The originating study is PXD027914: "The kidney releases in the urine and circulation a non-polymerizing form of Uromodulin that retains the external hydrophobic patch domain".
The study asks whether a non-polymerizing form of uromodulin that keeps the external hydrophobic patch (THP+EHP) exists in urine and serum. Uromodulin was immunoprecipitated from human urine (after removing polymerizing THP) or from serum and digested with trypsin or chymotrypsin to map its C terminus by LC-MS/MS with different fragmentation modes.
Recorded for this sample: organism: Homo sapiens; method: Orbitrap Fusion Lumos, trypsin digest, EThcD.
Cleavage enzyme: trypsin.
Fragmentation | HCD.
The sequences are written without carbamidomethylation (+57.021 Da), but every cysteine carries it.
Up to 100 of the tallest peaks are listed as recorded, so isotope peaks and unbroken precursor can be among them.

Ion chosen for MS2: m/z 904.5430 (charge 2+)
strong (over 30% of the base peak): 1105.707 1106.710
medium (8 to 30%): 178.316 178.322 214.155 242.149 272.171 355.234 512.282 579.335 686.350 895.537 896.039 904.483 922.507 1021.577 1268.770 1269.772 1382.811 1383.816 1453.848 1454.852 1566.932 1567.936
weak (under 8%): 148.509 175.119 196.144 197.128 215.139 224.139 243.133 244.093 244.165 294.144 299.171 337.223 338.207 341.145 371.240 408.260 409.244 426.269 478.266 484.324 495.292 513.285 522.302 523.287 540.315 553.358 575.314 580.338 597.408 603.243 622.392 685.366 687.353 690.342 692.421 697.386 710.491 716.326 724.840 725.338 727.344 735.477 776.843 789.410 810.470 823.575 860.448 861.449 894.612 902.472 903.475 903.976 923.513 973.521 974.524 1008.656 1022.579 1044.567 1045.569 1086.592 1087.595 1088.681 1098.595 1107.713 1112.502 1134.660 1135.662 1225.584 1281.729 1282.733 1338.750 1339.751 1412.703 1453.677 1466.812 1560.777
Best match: QLLANYPNALLILVPR
Confidence: near certain, 99%
Mods: none
Monoisotopic mass: 1807.0720 Da
Precursor error: -0.3 ppm
Explained intensity: 62%
Explained peaks: 175.119 is y1, 272.171 is y2, 371.240 is y3, 484.324 is y4, 597.408 is y5, 710.491 is y6, 823.575 is y7, 894.612 is y8, 1008.656 is y9, 1105.707 is y10, 553.358 is y10++, 1268.770 is y11, 1382.811 is y12, 1453.848 is y13, 1566.932 is y14, 242.149 is b2, 355.234 is b3, 426.269 is b4, 540.315 is b5, 1098.595 is b10, 1088.681 is y10-NH3, 224.139 is b2-H2O, 337.223 is b3-H2O, 338.207 is b3-NH3, 408.260 is b4-H2O, 409.244 is b4-NH3, 522.302 is b5-H2O, 523.287 is b5-NH3, 685.366 is b6-H2O, 686.350 is b6-NH3, 214.155 is a2, 895.537 is precursor-H2O++, 197.128 is int(VP), 299.171 is int(LAN), 622.392 is int(PNALLI), 687.353 is b6-NH3 iso1, 896.039 is precursor-H2O++ iso1, 1106.710 is y10 iso1, 1107.713 is y10 iso2, 1269.772 is y11 iso1, 1383.816 is y12 iso1, 1454.852 is y13 iso1, 1567.936 is y14 iso1